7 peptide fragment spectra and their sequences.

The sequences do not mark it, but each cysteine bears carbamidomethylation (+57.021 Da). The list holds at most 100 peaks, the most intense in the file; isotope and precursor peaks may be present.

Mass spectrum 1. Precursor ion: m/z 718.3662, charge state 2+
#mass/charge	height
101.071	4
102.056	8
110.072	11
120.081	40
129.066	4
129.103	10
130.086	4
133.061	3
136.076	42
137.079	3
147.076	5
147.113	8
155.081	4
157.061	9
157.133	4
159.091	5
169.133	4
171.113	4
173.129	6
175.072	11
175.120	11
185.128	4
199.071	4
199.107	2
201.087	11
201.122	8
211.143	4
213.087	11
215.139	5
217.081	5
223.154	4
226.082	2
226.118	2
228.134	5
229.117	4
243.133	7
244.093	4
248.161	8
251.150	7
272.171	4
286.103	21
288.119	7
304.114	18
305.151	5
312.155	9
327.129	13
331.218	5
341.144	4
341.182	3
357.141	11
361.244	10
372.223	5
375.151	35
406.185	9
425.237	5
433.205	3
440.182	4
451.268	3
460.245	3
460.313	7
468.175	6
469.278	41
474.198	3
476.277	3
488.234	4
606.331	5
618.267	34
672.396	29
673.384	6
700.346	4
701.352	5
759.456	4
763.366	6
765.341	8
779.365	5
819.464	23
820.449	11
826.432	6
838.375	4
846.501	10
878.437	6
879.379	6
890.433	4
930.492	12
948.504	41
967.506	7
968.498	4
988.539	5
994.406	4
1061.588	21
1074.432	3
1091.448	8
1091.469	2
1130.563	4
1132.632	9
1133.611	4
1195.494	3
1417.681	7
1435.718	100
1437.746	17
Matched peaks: 102.056 = imm(E); 120.081 = imm(F); 129.103 = y1-H2O; 130.086 = y1-NH3; 147.076 = a2; 147.113 = y1; 157.061 = b2-H2O; 175.072 = b2; 248.161 = y2; 286.103 = b3-H2O; 288.119 = int(SEA); 304.114 = b3; 312.155 = int(PDV); 357.141 = b4-H2O; 361.244 = y3; 375.151 = b4; 425.237 = int(PDVL); 460.313 = y4; 488.234 = b5; 672.396 = y6; 819.464 = y7; 930.492 = y8-H2O; 948.504 = y8; 1061.588 = y9; 1132.632 = y10
Possible peptides:
1. SSEAIEFPDVLTK, probability 0.99

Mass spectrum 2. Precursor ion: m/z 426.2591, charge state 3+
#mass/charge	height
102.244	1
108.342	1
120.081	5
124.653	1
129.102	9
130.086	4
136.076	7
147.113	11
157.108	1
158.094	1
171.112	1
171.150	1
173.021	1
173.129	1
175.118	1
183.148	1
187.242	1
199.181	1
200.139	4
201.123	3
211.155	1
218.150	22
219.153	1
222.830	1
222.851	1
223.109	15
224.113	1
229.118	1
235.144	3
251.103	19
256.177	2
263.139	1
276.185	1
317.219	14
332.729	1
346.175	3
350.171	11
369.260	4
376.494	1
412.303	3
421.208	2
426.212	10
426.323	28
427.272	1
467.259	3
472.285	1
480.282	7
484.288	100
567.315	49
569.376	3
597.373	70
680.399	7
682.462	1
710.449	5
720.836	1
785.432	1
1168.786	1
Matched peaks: 129.102 = y1-H2O; 130.086 = y1-NH3; 136.076 = imm(Y); 147.113 = y1; 171.112 = int(VA); 200.139 = y2-H2O; 201.123 = y2-NH3; 218.150 = y2; 219.153 = y2 13C; 223.109 = int(SY-CO); 224.113 = int(SY-CO) 13C; 229.118 = int(LD); 235.144 = int(YV-CO); 251.103 = int(SY); 256.177 = b2; 263.139 = int(YV); 317.219 = y3; 350.171 = int(SYV); 369.260 = b3; 421.208 = int(SYVA); 467.259 = b4-NH3; 480.282 = y4; 484.288 = b4; 567.315 = y5; 569.376 = a5; 597.373 = b5; 680.399 = y6; 682.462 = a6; 710.449 = b6
Possible peptides:
1. RVLDLISYVAK, probability 0.99

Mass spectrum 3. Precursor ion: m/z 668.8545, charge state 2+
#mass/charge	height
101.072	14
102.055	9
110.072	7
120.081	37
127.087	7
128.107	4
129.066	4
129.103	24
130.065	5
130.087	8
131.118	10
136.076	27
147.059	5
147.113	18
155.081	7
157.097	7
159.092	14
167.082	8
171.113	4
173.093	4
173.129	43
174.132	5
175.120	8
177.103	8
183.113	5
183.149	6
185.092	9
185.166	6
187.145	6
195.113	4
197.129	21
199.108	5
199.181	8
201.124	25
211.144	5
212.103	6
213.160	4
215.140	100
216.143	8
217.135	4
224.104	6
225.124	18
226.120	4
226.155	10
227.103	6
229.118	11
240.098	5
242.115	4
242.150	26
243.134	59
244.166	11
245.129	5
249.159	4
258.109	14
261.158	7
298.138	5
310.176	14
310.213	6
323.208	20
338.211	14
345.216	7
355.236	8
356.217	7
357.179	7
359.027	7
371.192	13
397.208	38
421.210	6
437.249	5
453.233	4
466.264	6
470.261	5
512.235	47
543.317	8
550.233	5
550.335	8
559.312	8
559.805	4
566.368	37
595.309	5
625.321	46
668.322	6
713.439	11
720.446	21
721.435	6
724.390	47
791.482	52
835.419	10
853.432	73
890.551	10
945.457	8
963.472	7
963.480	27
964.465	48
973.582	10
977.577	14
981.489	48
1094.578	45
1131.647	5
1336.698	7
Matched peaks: 101.072 = imm(Q); 102.055 = a1; 129.103 = y1-H2O; 130.087 = y1-NH3; 136.076 = imm(Y); 147.113 = y1; 185.166 = int(VI-CO); 201.124 = int(EV-CO); 213.160 = int(VI); 215.140 = a2; 216.143 = a2 13C; 225.124 = b2-H2O; 229.118 = int(EV); 240.098 = int(QE-H2O); 242.150 = int(LQ); 243.134 = b2; 258.109 = int(QE); 310.176 = y2; 338.211 = b3-H2O; 355.236 = int(LLQ); 356.217 = b3; 357.179 = int(QEV); 371.192 = int(LQE); 397.208 = y3; 466.264 = b4-H2O; 470.261 = int(LQEV); 512.235 = y4; 595.309 = b5-H2O; 625.321 = y5; 724.390 = y6; 835.419 = y7-H2O; 853.432 = y7; 963.480 = y8-H2O; 964.465 = y8-NH3; 981.489 = y8; 1094.578 = y9; 1336.698 = prec
Possible peptides:
1. ELLQEVIDSYK, probability 0.99

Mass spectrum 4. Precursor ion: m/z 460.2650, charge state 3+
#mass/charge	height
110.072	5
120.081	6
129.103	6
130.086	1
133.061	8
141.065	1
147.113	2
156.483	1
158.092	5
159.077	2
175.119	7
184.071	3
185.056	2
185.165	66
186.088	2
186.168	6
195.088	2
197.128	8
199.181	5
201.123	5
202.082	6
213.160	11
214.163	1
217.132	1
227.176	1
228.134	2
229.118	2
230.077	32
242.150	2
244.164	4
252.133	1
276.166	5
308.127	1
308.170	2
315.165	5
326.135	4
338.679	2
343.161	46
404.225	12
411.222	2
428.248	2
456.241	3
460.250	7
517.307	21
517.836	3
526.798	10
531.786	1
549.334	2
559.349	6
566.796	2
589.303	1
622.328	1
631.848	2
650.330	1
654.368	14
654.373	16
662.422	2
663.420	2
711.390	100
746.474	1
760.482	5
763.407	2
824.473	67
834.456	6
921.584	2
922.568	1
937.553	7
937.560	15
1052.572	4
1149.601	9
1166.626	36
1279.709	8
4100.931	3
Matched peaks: 110.072 = imm(H); 158.092 = y1-NH3; 175.119 = y1; 185.165 = a2; 186.168 = a2 13C; 195.088 = int(GH); 199.181 = int(LL-CO); 201.123 = int(DL-CO); 202.082 = int(ND-CO); 213.160 = b2; 214.163 = b2 13C; 227.176 = int(LL); 228.134 = int(IN); 229.118 = int(DL); 230.077 = int(ND); 242.150 = int(LQ); 276.166 = y2; 308.170 = int(LGH); 343.161 = int(IND); 404.225 = y3; 456.241 = int(INDL); 517.307 = y4; 526.798 = y9++; 631.848 = y11-NH3++; 654.368 = y5; 711.390 = y6; 824.473 = y7; 937.560 = y8; 1149.601 = y10-NH3; 1166.626 = y10; 1279.709 = y11
Possible peptides:
1. VINDLLGHLQTR, probability 0.99

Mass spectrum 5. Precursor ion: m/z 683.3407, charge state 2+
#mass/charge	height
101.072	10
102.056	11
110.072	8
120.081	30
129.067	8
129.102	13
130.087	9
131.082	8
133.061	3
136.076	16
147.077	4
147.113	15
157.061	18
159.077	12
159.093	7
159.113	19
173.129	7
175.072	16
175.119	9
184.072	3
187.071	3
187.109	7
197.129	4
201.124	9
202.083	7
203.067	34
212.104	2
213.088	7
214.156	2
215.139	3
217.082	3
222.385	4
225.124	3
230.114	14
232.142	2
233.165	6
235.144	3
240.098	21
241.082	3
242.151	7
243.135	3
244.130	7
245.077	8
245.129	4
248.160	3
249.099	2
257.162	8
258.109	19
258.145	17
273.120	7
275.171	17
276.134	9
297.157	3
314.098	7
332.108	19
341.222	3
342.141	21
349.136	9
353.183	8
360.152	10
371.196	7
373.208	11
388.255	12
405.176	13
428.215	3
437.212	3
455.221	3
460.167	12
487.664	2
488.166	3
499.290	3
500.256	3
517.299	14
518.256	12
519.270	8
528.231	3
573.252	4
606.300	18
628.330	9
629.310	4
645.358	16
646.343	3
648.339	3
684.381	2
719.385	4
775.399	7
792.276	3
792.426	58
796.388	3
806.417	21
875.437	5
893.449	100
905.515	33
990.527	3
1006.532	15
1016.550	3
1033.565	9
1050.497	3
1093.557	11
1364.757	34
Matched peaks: 131.082 = a2; 159.077 = b2; 159.093 = imm(W); 175.119 = y1; 273.120 = b3; 342.141 = b4-H2O; 360.152 = b4; 455.221 = b5-H2O; 519.270 = y4; 606.300 = y5; 719.385 = y6; 806.417 = y7; 875.437 = y8-H2O; 893.449 = y8; 1006.532 = y9; 1093.557 = y10
Possible peptides:
1. SANSISSISSWAR, probability 0.99
Probable co-eluting peptide: SDEQLFQEIQK (2+, m/z 682.84): 147.113 = y1; 203.067 = b2; 275.171 = y2; 332.108 = b3; 388.255 = y3; 460.167 = b4; 517.299 = y4; 573.252 = b5; 645.358 = y5; 792.426 = y6; 905.515 = y7; 1033.565 = y8

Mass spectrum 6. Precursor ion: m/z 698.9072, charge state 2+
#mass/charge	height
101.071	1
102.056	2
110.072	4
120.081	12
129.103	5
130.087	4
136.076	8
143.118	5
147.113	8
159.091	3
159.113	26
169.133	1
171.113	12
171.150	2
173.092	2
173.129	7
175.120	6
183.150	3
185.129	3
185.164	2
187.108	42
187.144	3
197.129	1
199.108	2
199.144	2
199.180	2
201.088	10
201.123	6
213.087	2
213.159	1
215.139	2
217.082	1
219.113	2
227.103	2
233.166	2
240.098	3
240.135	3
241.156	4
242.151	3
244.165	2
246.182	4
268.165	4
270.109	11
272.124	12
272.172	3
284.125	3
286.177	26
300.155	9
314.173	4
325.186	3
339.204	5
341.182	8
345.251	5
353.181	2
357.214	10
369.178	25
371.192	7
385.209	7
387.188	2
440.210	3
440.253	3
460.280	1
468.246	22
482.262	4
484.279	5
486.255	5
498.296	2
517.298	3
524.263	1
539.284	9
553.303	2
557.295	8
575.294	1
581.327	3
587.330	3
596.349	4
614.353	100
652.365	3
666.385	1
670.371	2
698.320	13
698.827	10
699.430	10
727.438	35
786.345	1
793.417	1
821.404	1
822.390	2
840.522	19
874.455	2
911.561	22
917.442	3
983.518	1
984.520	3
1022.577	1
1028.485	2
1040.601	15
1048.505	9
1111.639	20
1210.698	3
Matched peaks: 102.056 = imm(E); 129.103 = y1-H2O; 130.087 = y1-NH3; 143.118 = int(VA-CO); 147.113 = y1; 159.113 = a2; 171.113 = int(VA); 171.150 = int(VV-CO); 173.092 = int(AE-CO); 185.129 = int(AI); 187.108 = b2; 199.144 = int(VV); 201.088 = int(AE); 246.182 = y2; 268.165 = b3-H2O; 270.109 = int(PGD); 272.124 = int(AEA); 286.177 = b3; 300.155 = int(VAE); 314.173 = int(EAI); 339.204 = b4-H2O; 345.251 = y3; 357.214 = b4; 369.178 = int(PGDV); 371.192 = int(VAEA); 385.209 = int(AEAI); 460.280 = y4; 468.246 = b5-H2O; 486.255 = b5; 517.298 = y5; 539.284 = b6-H2O; 557.295 = b6; 614.353 = y6; 652.365 = b7-H2O; 727.438 = y7; 840.522 = y8; 911.561 = y9; 1040.601 = y10; 1111.639 = y11; 1210.698 = y12
Possible peptides:
1. SVVAEAIIPGDVVK, probability 0.99

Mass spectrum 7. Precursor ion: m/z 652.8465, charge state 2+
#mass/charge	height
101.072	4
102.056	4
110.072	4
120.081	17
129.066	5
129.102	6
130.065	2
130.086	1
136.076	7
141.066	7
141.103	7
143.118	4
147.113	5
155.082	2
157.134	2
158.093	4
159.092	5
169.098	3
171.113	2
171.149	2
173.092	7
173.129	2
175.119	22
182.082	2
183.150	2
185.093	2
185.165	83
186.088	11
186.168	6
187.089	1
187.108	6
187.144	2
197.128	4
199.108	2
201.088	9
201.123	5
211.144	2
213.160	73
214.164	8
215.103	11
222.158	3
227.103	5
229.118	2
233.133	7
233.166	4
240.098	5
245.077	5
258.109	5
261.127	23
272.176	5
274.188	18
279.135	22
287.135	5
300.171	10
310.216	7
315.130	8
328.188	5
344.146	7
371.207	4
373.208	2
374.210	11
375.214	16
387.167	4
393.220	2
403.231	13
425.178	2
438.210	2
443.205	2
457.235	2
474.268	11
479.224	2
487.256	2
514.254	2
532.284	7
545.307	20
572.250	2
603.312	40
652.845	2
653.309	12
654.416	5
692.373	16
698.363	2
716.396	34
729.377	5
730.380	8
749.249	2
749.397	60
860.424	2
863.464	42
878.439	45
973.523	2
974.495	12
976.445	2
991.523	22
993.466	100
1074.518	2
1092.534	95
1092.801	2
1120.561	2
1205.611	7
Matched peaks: 102.056 = imm(E); 120.081 = imm(F); 158.093 = y1-NH3; 173.092 = int(AE-CO); 175.119 = y1; 185.165 = a2; 186.168 = a2 13C; 187.108 = int(VD-CO); 201.088 = int(AE); 201.123 = int(EV-CO); 213.160 = b2; 214.164 = b2 13C; 215.103 = int(VD); 229.118 = int(EV); 245.077 = int(DE); 274.188 = y2; 328.188 = int(LVD); 344.146 = int(VDE); 403.231 = y3; 474.268 = y4; 545.307 = y5; 603.312 = y11++; 652.845 = prec++; 692.373 = y6; 749.397 = y7; 860.424 = y8-H2O; 878.439 = y8; 976.445 = y9-NH3; 993.466 = y9; 1074.518 = y10-H2O; 1092.534 = y10; 1205.611 = y11
Possible peptides:
1. VLVDEGFAAEVR, probability 0.99

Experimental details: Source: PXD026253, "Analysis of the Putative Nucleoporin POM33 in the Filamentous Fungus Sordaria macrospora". The sample was prepared from Sordaria macrospora. Mycelium grown 3 d in liquid BMM; anti-TagRFP-T immunoprecipitation on Protein G Dynabeads; SDS-PAGE, lanes cut into 4 pieces, tryptic in-gel digestion, C18 StageTips; nanoLC C18 94 min gradient, Q Exactive HF, top10 HCD DDA; MaxQuant LFQ. Proteins were subjected to digestion with trypsin. The instrument used was Q Exactive HF. Multiply charged fragments may be listed at their singly charged m/z, since the data were charge-deconvoluted.